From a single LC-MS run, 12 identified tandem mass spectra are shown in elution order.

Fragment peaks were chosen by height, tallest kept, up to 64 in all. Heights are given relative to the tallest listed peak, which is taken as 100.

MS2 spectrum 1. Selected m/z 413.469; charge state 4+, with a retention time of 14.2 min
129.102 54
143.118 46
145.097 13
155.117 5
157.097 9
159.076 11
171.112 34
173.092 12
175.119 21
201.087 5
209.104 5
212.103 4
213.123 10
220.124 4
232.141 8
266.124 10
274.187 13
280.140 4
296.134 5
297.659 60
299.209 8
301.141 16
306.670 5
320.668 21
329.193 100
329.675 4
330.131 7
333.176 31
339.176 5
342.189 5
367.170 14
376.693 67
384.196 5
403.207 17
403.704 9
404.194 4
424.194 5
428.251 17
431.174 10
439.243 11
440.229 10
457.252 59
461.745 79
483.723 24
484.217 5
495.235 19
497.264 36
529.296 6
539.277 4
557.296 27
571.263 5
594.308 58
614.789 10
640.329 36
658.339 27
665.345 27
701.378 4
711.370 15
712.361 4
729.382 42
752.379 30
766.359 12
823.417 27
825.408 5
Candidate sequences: {"KVAEETAVASAHQPGR": "99%"}
Protein: aldehyde dehydrogenase (NAD(+)) (Pden_2755, A1B5P5)
Location: 307-322
Residues whose order the peaks leave open: K1-A3
Peak assignments:
129.102 54 ?
143.118 46 int(VA-CO)
145.097 13 int(TA-CO)
155.117 5 ?
157.097 9 ?
159.076 11 int(AS)
171.112 34 int(VA)
173.092 12 int(TA)
175.119 21 y1
201.087 5 int(AE)
209.104 5 int(AH)
212.103 4 ?
213.123 10 ?
220.124 4 ?
232.141 8 y2
266.124 10 int(HQ)
274.187 13 ?
280.140 4 ?
296.134 5 int(SAH)
297.659 60 y5²⁺
299.209 8 b3
301.141 16 ?
306.670 5 ?
320.668 21 b6-H2O²⁺
329.193 100 y3
329.675 4 b6²⁺
330.131 7 int(AEE)
333.176 31 y6²⁺
339.176 5 ?
342.189 5 ?
367.170 14 int(ASAH)
376.693 67 y7²⁺
384.196 5 ?
403.207 17 y8-H2O²⁺
403.704 9 y8-NH3²⁺
404.194 4 ?
424.194 5 int(SAHQ)
428.251 17 b4
431.174 10 int(AEET)
439.243 11 y4-H2O
440.229 10 y4-NH3
457.252 59 y4
461.745 79 y9²⁺
483.723 24 ?
484.217 5 ?
495.235 19 ?
497.264 36 y10²⁺
529.296 6 a5
539.277 4 b5-H2O
557.296 27 b5
571.263 5 ?
594.308 58 y5
614.789 10 ?
640.329 36 b6-H2O
658.339 27 b6
665.345 27 y6
701.378 4 a7
711.370 15 b7-H2O
712.361 4 ?
729.382 42 b7
752.379 30 y7
766.359 12 ?
823.417 27 y8
825.408 5 ?

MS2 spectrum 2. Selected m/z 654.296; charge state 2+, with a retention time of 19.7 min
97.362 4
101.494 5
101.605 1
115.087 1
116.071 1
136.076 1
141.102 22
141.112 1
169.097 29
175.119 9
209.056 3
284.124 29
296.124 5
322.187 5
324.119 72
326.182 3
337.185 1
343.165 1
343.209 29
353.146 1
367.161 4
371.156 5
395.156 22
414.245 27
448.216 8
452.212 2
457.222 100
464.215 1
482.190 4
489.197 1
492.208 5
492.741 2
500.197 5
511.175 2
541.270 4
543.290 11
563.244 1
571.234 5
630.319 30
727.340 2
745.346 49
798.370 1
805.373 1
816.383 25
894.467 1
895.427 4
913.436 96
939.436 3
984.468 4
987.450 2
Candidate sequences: {"[Gln->pyro-Glu]-QDPAPADSEAPAR": "99%"}
Protein: Poly(R)-hydroxyalkanoic acid synthase, class I (Pden_0958, A1B0M5)
Location: 39-51
Residues whose order the peaks leave open: Q1-D2, P11-A12
Peak assignments:
97.362 4 ?
101.494 5 ?
101.605 1 ?
115.087 1 ?
116.071 1 ?
136.076 1 ?
141.102 22 int(PA-CO)
141.112 1 ?
169.097 29 int(PA)
175.119 9 y1
209.056 3 b2-H2O
284.124 29 int(DPA)
296.124 5 a3
322.187 5 ?
324.119 72 b3
326.182 3 y3-NH3
337.185 1 int(PAPA)
343.165 1 ?
343.209 29 y3
353.146 1 ?
367.161 4 a4
371.156 5 int(PADS)
395.156 22 b4
414.245 27 y4
448.216 8 y9-H2O²⁺
452.212 2 int(PAPAD)
457.222 100 y9²⁺
464.215 1 a5
482.190 4 ?
489.197 1 ?
492.208 5 b5
492.741 2 y10²⁺
500.197 5 int(PADSE)
511.175 2 ?
541.270 4 y11²⁺
543.290 11 y5
563.244 1 b6
571.234 5 int(PADSEA)
630.319 30 y6
727.340 2 y7-H2O
745.346 49 y7
798.370 1 y8-H2O
805.373 1 ?
816.383 25 y8
894.467 1 ?
895.427 4 y9-H2O
913.436 96 y9
939.436 3 ?
984.468 4 y10
987.450 2 ?

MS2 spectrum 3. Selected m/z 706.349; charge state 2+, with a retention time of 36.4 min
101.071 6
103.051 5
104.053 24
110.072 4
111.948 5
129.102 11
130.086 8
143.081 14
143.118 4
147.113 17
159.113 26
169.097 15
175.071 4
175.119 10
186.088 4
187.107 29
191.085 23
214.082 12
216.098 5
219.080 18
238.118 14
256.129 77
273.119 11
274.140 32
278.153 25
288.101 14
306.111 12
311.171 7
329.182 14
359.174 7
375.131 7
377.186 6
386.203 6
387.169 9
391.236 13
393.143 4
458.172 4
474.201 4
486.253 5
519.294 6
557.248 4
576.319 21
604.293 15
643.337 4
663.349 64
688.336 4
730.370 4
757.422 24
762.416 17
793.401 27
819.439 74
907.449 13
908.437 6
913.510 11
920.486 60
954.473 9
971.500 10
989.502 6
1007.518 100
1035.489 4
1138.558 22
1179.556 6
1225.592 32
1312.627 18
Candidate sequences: {"VSSMSTGVSGQIMK": "99%"}
Protein: IrrE N-terminal-like domain-containing protein (Pden_0443, A1AZ63)
Location: 41-54
Residues whose order the peaks leave open: none
Peak assignments:
101.071 6 Q immonium
103.051 5 ?
104.053 24 M immonium
110.072 4 ?
111.948 5 ?
129.102 11 y1-H2O
130.086 8 y1-NH3
143.081 14 ?
143.118 4 ?
147.113 17 y1
159.113 26 a2
169.097 15 b2-H2O
175.071 4 int(SS)
175.119 10 ?
186.088 4 int(GQ)
187.107 29 b2
191.085 23 int(SM-CO)
214.082 12 ?
216.098 5 ?
219.080 18 int(SM)
238.118 14 ?
256.129 77 b3-H2O
273.119 11 int(SGQ)
274.140 32 b3
278.153 25 y2
288.101 14 int(SSM-H2O)
306.111 12 int(SSM)
311.171 7 ?
329.182 14 ?
359.174 7 ?
375.131 7 ?
377.186 6 ?
386.203 6 int(SGQI)
387.169 9 b4-H2O
391.236 13 y3
393.143 4 int(SSMS)
458.172 4 ?
474.201 4 b5-H2O
486.253 5 ?
519.294 6 y4
557.248 4 ?
576.319 21 y5
604.293 15 y12-H2O²⁺
643.337 4 ?
663.349 64 y6
688.336 4 ?
730.370 4 ?
757.422 24 ?
762.416 17 y7
793.401 27 ?
819.439 74 y8
907.449 13 ?
908.437 6 ?
913.510 11 ?
920.486 60 y9
954.473 9 ?
971.500 10 ?
989.502 6 y10-H2O
1007.518 100 y10
1035.489 4 ?
1138.558 22 y11
1179.556 6 ?
1225.592 32 y12
1312.627 18 y13

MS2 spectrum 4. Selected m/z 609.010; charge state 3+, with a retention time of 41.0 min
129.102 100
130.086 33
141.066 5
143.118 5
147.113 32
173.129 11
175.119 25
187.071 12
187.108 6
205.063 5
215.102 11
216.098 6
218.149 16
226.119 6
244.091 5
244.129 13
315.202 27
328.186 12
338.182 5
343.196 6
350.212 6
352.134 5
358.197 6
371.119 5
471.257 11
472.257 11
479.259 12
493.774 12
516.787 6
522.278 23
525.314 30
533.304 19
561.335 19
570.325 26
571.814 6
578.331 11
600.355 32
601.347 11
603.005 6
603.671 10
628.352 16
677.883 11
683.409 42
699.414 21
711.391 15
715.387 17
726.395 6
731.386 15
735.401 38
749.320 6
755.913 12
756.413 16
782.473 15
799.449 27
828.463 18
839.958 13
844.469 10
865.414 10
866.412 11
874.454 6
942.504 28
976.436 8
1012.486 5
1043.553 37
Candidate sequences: {"GGIKDVLVTNEVREPAK": "99%"}
Protein: 3-hydroxy-D-aspartate aldolase (bhcC, A1B8Z1)
Location: 96-112
Residues whose order the peaks leave open: G1-I3, R13-E14
Peak assignments:
129.102 100 y1-H2O
130.086 33 y1-NH3
141.066 5 ?
143.118 5 ?
147.113 32 y1
173.129 11 ?
175.119 25 ?
187.071 12 ?
187.108 6 int(DV-CO)
205.063 5 ?
215.102 11 int(DV)
216.098 6 int(TN)
218.149 16 y2
226.119 6 ?
244.091 5 int(NE)
244.129 13 int(KD)
315.202 27 y3
328.186 12 int(DVL)
338.182 5 ?
343.196 6 int(KDV)
350.212 6 y6²⁺
352.134 5 ?
358.197 6 ?
371.119 5 ?
471.257 11 b5
472.257 11 ?
479.259 12 ?
493.774 12 ?
516.787 6 ?
522.278 23 y9²⁺
525.314 30 ?
533.304 19 y14³⁺
561.335 19 ?
570.325 26 b6
571.814 6 y10²⁺
578.331 11 ?
600.355 32 y5
601.347 11 ?
603.005 6 parent-H2O³⁺
603.671 10 ?
628.352 16 y11²⁺
677.883 11 y12²⁺
683.409 42 b7
699.414 21 y6
711.391 15 ?
715.387 17 ?
726.395 6 y13-H2O²⁺
731.386 15 ?
735.401 38 y13²⁺
749.320 6 ?
755.913 12 b14²⁺
756.413 16 b14²⁺ M+1
782.473 15 b8
799.449 27 y14²⁺
828.463 18 y7
839.958 13 b16²⁺
844.469 10 ?
865.414 10 ?
866.412 11 ?
874.454 6 ?
942.504 28 y8
976.436 8 ?
1012.486 5 ?
1043.553 37 y9

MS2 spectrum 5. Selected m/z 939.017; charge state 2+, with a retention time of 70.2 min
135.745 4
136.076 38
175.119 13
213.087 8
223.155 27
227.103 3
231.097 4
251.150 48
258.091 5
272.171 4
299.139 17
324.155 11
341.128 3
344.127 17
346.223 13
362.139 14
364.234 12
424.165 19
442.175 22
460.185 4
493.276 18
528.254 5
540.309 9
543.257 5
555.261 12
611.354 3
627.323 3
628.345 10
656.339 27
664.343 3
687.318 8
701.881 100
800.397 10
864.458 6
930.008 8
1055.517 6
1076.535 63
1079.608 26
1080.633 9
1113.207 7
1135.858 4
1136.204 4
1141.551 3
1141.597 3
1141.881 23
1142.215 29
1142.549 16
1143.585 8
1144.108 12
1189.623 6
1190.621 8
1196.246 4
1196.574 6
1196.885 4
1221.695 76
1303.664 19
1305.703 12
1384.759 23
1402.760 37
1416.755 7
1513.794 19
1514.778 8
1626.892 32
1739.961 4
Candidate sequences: {"HLIEYPGTILIVTHDR": "99%"}
Protein: Energy-dependent translational throttle protein EttA (ettA, A1B3K6)
Location: 200-215
Residues whose order the peaks leave open: P6-I11, T13-D15
Peak assignments:
135.745 4 ?
136.076 38 Y immonium
175.119 13 y1
213.087 8 ?
223.155 27 a2
227.103 3 ?
231.097 4 ?
251.150 48 b2
258.091 5 ?
272.171 4 ?
299.139 17 ?
324.155 11 ?
341.128 3 ?
344.127 17 ?
346.223 13 b3-H2O
362.139 14 ?
364.234 12 b3
424.165 19 ?
442.175 22 ?
460.185 4 ?
493.276 18 b4
528.254 5 y4
540.309 9 ?
543.257 5 ?
555.261 12 ?
611.354 3 y11²⁺
627.323 3 y5
628.345 10 a5
656.339 27 b5
664.343 3 ?
687.318 8 ?
701.881 100 ?
800.397 10 ?
864.458 6 ?
930.008 8 parent-H2O²⁺
1055.517 6 ?
1076.535 63 ?
1079.608 26 ?
1080.633 9 ?
1113.207 7 ?
1135.858 4 ?
1136.204 4 ?
1141.551 3 ?
1141.597 3 ?
1141.881 23 ?
1142.215 29 ?
1142.549 16 ?
1143.585 8 ?
1144.108 12 ?
1189.623 6 ?
1190.621 8 ?
1196.246 4 ?
1196.574 6 ?
1196.885 4 ?
1221.695 76 y11
1303.664 19 ?
1305.703 12 ?
1384.759 23 y12
1402.760 37 ?
1416.755 7 ?
1513.794 19 y13
1514.778 8 ?
1626.892 32 y14
1739.961 4 y15
Probable second peptide in the scan: ETMLPPEPPPLAESGAIK (2+, m/z 938.99): b2 231.097; b3 362.139; y11 1079.608; y13 1305.703; y14 1402.760

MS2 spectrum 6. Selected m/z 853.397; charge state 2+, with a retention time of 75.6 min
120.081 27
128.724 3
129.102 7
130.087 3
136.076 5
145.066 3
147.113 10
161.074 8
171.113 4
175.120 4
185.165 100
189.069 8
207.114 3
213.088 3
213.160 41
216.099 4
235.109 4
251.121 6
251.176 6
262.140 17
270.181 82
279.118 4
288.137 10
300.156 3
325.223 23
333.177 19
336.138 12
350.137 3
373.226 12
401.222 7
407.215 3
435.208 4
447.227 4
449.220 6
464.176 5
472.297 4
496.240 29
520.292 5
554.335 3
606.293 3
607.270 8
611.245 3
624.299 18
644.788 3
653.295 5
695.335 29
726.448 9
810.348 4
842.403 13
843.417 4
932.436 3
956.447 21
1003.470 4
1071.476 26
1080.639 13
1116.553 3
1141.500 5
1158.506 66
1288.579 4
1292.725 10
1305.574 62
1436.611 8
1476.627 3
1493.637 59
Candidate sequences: {"LVGMFSDNFAQYADK": "99%"}
Protein: Phosphoenolpyruvate carboxykinase (ATP) (pckA, A1B5Z2)
Location: 507-521
Residues whose order the peaks leave open: L1-V2
Peak assignments:
120.081 27 F immonium
128.724 3 ?
129.102 7 y1-H2O
130.087 3 y1-NH3
136.076 5 Y immonium
145.066 3 ?
147.113 10 y1
161.074 8 int(GM-CO)
171.113 4 ?
175.120 4 ?
185.165 100 a2
189.069 8 int(GM)
207.114 3 int(FS-CO)
213.088 3 ?
213.160 41 b2
216.099 4 ?
235.109 4 int(FS)
251.121 6 int(MF-CO)
251.176 6 ?
262.140 17 y2
270.181 82 b3
279.118 4 int(MF)
288.137 10 int(VGM)
300.156 3 ?
325.223 23 ?
333.177 19 y3
336.138 12 int(GMF)
350.137 3 int(FSD)
373.226 12 a4
401.222 7 b4
407.215 3 ?
435.208 4 int(VGMF)
447.227 4 ?
449.220 6 ?
464.176 5 int(FSDN)
472.297 4 ?
496.240 29 y4
520.292 5 ?
554.335 3 ?
606.293 3 y5-H2O
607.270 8 y5-NH3
611.245 3 ?
624.299 18 y5
644.788 3 ?
653.295 5 y11²⁺
695.335 29 y6
726.448 9 ?
810.348 4 ?
842.403 13 y7
843.417 4 ?
932.436 3 ?
956.447 21 y8
1003.470 4 ?
1071.476 26 y9
1080.639 13 ?
1116.553 3 ?
1141.500 5 ?
1158.506 66 y10
1288.579 4 ?
1292.725 10 ?
1305.574 62 y11
1436.611 8 y12
1476.627 3 ?
1493.637 59 y13

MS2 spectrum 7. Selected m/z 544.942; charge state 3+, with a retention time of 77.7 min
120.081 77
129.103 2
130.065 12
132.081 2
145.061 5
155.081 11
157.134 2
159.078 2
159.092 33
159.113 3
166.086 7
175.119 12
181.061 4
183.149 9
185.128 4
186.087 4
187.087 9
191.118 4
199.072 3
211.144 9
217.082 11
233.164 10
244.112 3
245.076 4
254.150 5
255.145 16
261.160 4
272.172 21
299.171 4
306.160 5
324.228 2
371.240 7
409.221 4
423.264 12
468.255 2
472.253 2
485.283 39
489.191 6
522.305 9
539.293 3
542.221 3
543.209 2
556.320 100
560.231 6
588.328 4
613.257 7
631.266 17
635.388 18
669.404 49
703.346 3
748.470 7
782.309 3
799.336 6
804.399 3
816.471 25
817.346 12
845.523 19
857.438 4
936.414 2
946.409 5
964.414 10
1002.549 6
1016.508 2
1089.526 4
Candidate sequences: {"SGSEQAAWFIANVPR": "99%"}
Protein: Glycoside hydrolase, family 25 (Pden_2185, A1B433)
Location: 121-135
Residues whose order the peaks leave open: S1-G2, S3-Q5
Peak assignments:
120.081 77 F immonium
129.103 2 ?
130.065 12 ?
132.081 2 ?
145.061 5 b2
155.081 11 ?
157.134 2 int(IA-CO)
159.078 2 ?
159.092 33 W immonium
159.113 3 ?
166.086 7 ?
175.119 12 y1
181.061 4 ?
183.149 9 ?
185.128 4 int(IA)
186.087 4 int(AN)
187.087 9 ?
191.118 4 ?
199.072 3 int(SE-H2O)
211.144 9 ?
217.082 11 int(SE)
233.164 10 int(FI-CO)
244.112 3 ?
245.076 4 ?
254.150 5 ?
255.145 16 y2-NH3
261.160 4 int(FI)
272.172 21 y2
299.171 4 int(IAN)
306.160 5 ?
324.228 2 ?
371.240 7 y3
409.221 4 ?
423.264 12 ?
468.255 2 y4-NH3
472.253 2 ?
485.283 39 y4
489.191 6 b5
522.305 9 ?
539.293 3 y5-NH3
542.221 3 b6-H2O
543.209 2 b6-NH3
556.320 100 y5
560.231 6 b6
588.328 4 ?
613.257 7 b7-H2O
631.266 17 b7
635.388 18 ?
669.404 49 y6
703.346 3 ?
748.470 7 ?
782.309 3 ?
799.336 6 b8-H2O
804.399 3 ?
816.471 25 y7
817.346 12 b8
845.523 19 ?
857.438 4 ?
936.414 2 a9
946.409 5 b9-H2O
964.414 10 b9
1002.549 6 y8
1016.508 2 ?
1089.526 4 ?

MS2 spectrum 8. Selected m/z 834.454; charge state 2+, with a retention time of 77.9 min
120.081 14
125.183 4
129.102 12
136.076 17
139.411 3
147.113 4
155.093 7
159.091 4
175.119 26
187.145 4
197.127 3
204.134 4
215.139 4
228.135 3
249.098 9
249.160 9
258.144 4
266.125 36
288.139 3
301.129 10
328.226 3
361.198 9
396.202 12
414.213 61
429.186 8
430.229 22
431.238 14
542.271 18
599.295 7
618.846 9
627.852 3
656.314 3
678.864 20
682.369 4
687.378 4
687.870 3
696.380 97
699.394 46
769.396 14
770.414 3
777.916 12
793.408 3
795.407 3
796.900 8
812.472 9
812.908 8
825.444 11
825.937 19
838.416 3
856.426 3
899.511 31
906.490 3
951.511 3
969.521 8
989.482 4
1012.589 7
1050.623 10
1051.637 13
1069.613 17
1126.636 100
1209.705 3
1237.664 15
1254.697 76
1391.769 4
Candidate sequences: {"LYHQGGLSLPQLWR": "99%"}
Protein: Dihydroorotase (Pden_2554, A1B547)
Location: 336-349
Residues whose order the peaks leave open: P10-L12
Peak assignments:
120.081 14 ?
125.183 4 ?
129.102 12 ?
136.076 17 Y immonium
139.411 3 ?
147.113 4 ?
155.093 7 ?
159.091 4 W immonium
175.119 26 y1
187.145 4 ?
197.127 3 ?
204.134 4 ?
215.139 4 ?
228.135 3 int(GGL)
249.098 9 ?
249.160 9 a2
258.144 4 int(GLS)
266.125 36 int(HQ)
288.139 3 ?
301.129 10 int(YH)
328.226 3 ?
361.198 9 y2
396.202 12 b3-H2O
414.213 61 b3
429.186 8 int(YHQ)
430.229 22 ?
431.238 14 ?
542.271 18 b4
599.295 7 b5
618.846 9 y11-H2O²⁺
627.852 3 y11²⁺
656.314 3 b6
678.864 20 ?
682.369 4 y5-NH3
687.378 4 y12-H2O²⁺
687.870 3 y12-NH3²⁺
696.380 97 y12²⁺
699.394 46 y5
769.396 14 b7
770.414 3 ?
777.916 12 y13²⁺
793.408 3 ?
795.407 3 ?
796.900 8 ?
812.472 9 y6
812.908 8 ?
825.444 11 parent-H2O²⁺
825.937 19 parent-NH3²⁺
838.416 3 b8-H2O
856.426 3 b8
899.511 31 y7
906.490 3 ?
951.511 3 b9-H2O
969.521 8 b9
989.482 4 ?
1012.589 7 y8
1050.623 10 ?
1051.637 13 ?
1069.613 17 y9
1126.636 100 y10
1209.705 3 ?
1237.664 15 y11-NH3
1254.697 76 y11
1391.769 4 y12

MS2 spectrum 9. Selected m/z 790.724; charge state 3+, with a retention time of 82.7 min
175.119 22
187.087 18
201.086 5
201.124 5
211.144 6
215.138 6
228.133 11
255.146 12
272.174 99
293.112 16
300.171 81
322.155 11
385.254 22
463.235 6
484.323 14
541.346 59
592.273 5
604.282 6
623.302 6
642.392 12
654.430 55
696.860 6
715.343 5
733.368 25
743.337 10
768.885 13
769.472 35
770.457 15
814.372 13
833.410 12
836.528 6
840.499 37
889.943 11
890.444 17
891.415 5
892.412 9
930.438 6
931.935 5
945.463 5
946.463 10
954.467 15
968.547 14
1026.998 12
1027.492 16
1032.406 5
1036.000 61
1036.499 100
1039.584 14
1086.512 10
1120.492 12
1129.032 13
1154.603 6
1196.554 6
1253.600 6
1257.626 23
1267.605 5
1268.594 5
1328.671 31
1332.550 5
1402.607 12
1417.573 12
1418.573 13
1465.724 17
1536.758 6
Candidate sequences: {"IWYEIEAHACDAQADLGVIPR": "90%"}
Protein: Adenylosuccinate lyase (Pden_4463, A1BAI3)
Location: 22-42
Peak assignments:
175.119 22 y1
187.087 18 ?
201.086 5 int(EA)
201.124 5 ?
211.144 6 int(IP)
215.138 6 ?
228.133 11 ?
255.146 12 y2-NH3
272.174 99 y2
293.112 16 int(YE)
300.171 81 b2
322.155 11 ?
385.254 22 y3
463.235 6 b3
484.323 14 y4
541.346 59 y5
592.273 5 b4
604.282 6 ?
623.302 6 ?
642.392 12 ?
654.430 55 y6
696.860 6 ?
715.343 5 ?
733.368 25 y14²⁺
743.337 10 ?
768.885 13 y15²⁺
769.472 35 ?
770.457 15 ?
814.372 13 ?
833.410 12 y16²⁺
836.528 6 ?
840.499 37 y8
889.943 11 y17²⁺
890.444 17 y17²⁺ M+1
891.415 5 ?
892.412 9 ?
930.438 6 ?
931.935 5 ?
945.463 5 y18-H2O²⁺
946.463 10 ?
954.467 15 y18²⁺
968.547 14 y9
1026.998 12 y19-H2O²⁺
1027.492 16 y19-NH3²⁺
1032.406 5 ?
1036.000 61 y19²⁺
1036.499 100 y19²⁺ M+1
1039.584 14 y10
1086.512 10 ?
1120.492 12 ?
1129.032 13 y20²⁺
1154.603 6 y11
1196.554 6 ?
1253.600 6 ?
1257.626 23 y12
1267.605 5 ?
1268.594 5 ?
1328.671 31 y13
1332.550 5 ?
1402.607 12 b12
1417.573 12 ?
1418.573 13 ?
1465.724 17 y14
1536.758 6 y15

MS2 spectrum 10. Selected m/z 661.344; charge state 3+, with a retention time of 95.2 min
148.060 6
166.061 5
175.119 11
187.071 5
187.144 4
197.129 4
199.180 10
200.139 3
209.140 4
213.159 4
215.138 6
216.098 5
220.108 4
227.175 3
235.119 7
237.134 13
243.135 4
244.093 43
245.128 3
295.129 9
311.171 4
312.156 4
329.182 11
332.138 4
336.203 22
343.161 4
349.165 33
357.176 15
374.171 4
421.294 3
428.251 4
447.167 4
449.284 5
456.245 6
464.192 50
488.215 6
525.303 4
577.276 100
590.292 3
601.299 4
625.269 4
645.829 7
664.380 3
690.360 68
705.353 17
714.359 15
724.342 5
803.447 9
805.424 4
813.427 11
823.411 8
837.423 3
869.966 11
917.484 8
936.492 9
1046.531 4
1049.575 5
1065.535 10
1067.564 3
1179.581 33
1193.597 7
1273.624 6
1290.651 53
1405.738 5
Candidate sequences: {"GGEIVVHPFENLLIDCAR": "90%"}
Protein: Phosphopantetheine adenylyltransferase (coaD, A1BAJ6)
Location: 66-83
Peak assignments:
148.060 6 ?
166.061 5 ?
175.119 11 y1
187.071 5 int(GE)
187.144 4 ?
197.129 4 ?
199.180 10 int(LL-CO)
200.139 3 ?
209.140 4 int(VH-CO)
213.159 4 int(IV)
215.138 6 int(EI-CO)
216.098 5 a3
220.108 4 ?
227.175 3 int(LL)
235.119 7 int(HP)
237.134 13 int(VH)
243.135 4 int(EI)
244.093 43 b3
245.128 3 int(PF)
295.129 9 ?
311.171 4 ?
312.156 4 ?
329.182 11 a4
332.138 4 y3-NH3
336.203 22 int(VVH)
343.161 4 ?
349.165 33 y3
357.176 15 b4
374.171 4 int(PFE)
421.294 3 ?
428.251 4 a5
447.167 4 y4-NH3
449.284 5 int(IVVH)
456.245 6 b5
464.192 50 y4
488.215 6 int(PFEN)
525.303 4 ?
577.276 100 y5
590.292 3 b11²⁺
601.299 4 int(PFENL)
625.269 4 ?
645.829 7 y11²⁺
664.380 3 ?
690.360 68 y6
705.353 17 y12-H2O²⁺
714.359 15 y12²⁺
724.342 5 ?
803.447 9 y7
805.424 4 ?
813.427 11 y14²⁺
823.411 8 ?
837.423 3 ?
869.966 11 y15²⁺
917.484 8 y8
936.492 9 b9
1046.531 4 y9
1049.575 5 ?
1065.535 10 b10
1067.564 3 ?
1179.581 33 b11
1193.597 7 y10
1273.624 6 y11-NH3
1290.651 53 y11
1405.738 5 b13

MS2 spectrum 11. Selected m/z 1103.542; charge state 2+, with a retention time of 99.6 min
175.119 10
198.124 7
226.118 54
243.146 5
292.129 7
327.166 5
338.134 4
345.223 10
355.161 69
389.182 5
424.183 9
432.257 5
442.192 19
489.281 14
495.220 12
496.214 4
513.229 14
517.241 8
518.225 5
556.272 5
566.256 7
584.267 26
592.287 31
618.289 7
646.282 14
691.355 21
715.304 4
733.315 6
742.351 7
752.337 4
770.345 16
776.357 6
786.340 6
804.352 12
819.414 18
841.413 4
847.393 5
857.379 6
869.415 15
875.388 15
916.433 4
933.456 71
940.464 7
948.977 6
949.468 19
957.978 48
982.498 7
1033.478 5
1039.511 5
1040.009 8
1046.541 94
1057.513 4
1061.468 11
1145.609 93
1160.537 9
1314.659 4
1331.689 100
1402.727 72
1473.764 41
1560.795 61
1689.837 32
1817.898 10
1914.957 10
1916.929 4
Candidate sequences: {"AGYPQESAAWVINQVCGSGLR": "90%"}
Protein: Acetyl-CoA acetyltransferase (Pden_2026, A1B3M4)
Location: 73-93
Peak assignments:
175.119 10 y1
198.124 7 int(PQ-CO)
226.118 54 int(PQ)
243.146 5 ?
292.129 7 b3
327.166 5 ?
338.134 4 ?
345.223 10 y3
355.161 69 int(PQE)
389.182 5 b4
424.183 9 ?
432.257 5 y4
442.192 19 int(PQES)
489.281 14 y5
495.220 12 ?
496.214 4 ?
513.229 14 int(PQESA)
517.241 8 b5
518.225 5 int(YPQE)
556.272 5 ?
566.256 7 ?
584.267 26 int(PQESAA)
592.287 31 y6
618.289 7 a6
646.282 14 b6
691.355 21 y7
715.304 4 b7-H2O
733.315 6 b7
742.351 7 ?
752.337 4 ?
770.345 16 ?
776.357 6 a8
786.340 6 b8-H2O
804.352 12 b8
819.414 18 y8
841.413 4 ?
847.393 5 a9
857.379 6 b9-H2O
869.415 15 ?
875.388 15 b9
916.433 4 y9-NH3
933.456 71 y9
940.464 7 ?
948.977 6 y18-H2O²⁺
949.468 19 y18-NH3²⁺
957.978 48 y18²⁺
982.498 7 ?
1033.478 5 a10
1039.511 5 y19²⁺
1040.009 8 y19²⁺ M+1
1046.541 94 y10
1057.513 4 ?
1061.468 11 b10
1145.609 93 y11
1160.537 9 b11
1314.659 4 y12-NH3
1331.689 100 y12
1402.727 72 y13
1473.764 41 y14
1560.795 61 y15
1689.837 32 y16
1817.898 10 y17
1914.957 10 y18
1916.929 4 ?

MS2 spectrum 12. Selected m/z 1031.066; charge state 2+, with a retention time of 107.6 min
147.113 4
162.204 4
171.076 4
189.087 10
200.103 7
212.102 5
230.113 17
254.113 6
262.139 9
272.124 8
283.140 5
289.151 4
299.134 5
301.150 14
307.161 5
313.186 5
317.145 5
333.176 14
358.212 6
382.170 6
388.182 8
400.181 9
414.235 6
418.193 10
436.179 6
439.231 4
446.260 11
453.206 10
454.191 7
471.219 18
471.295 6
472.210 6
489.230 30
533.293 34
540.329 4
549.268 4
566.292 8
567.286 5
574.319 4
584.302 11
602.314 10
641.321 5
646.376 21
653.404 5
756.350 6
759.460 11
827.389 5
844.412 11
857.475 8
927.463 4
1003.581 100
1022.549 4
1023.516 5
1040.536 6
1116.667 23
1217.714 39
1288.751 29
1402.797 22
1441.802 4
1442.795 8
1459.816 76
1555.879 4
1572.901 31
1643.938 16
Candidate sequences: {"TSTQALGNATLPFLLSLADK": "99%"}
Protein: Alanine dehydrogenase (Pden_1729, A1B2T2)
Location: 308-327
Residues whose order the peaks leave open: T1-S2, T3-Q4, P12-F13
Peak assignments:
147.113 4 y1
162.204 4 ?
171.076 4 b2-H2O
189.087 10 b2
200.103 7 int(QA)
212.102 5 int(TQ-H2O)
230.113 17 int(TQ)
254.113 6 ?
262.139 9 y2
272.124 8 b3-H2O
283.140 5 int(TQA-H2O)
289.151 4 ?
299.134 5 int(STQ-H2O)
301.150 14 int(TQA)
307.161 5 ?
313.186 5 int(QAL)
317.145 5 int(STQ)
333.176 14 y3
358.212 6 int(LPF)
382.170 6 ?
388.182 8 int(STQA)
400.181 9 b4-H2O
414.235 6 int(TQAL)
418.193 10 b4
436.179 6 ?
439.231 4 ?
446.260 11 y4
453.206 10 ?
454.191 7 ?
471.219 18 b5-H2O
471.295 6 int(LPFL)
472.210 6 ?
489.230 30 b5
533.293 34 y5
540.329 4 ?
549.268 4 ?
566.292 8 ?
567.286 5 ?
574.319 4 a6
584.302 11 b6-H2O
602.314 10 b6
641.321 5 b7-H2O
646.376 21 y6
653.404 5 ?
756.350 6 b8-NH3
759.460 11 y7
827.389 5 b9-NH3
844.412 11 b9
857.475 8 ?
927.463 4 ?
1003.581 100 y9
1022.549 4 parent-NH3²⁺
1023.516 5 ?
1040.536 6 b11-H2O
1116.667 23 y10
1217.714 39 y11
1288.751 29 y12
1402.797 22 y13
1441.802 4 y14-H2O
1442.795 8 y14-NH3
1459.816 76 y14
1555.879 4 y15-NH3
1572.901 31 y15
1643.938 16 y16

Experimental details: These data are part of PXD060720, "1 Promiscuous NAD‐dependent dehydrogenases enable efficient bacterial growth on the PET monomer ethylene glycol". The sample analysed here came from Paracoccus denitrificans SD1. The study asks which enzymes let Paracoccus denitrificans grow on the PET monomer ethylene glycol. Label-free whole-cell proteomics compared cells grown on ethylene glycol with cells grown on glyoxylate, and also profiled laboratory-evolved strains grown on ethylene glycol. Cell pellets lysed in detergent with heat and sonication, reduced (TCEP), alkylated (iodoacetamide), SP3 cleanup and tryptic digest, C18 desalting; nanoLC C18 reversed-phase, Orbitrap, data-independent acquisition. The sample: material: cells. The sample was digested using trypsin. The fragmentation method was HCD, and the measurements were made on Orbitrap Exploris 480.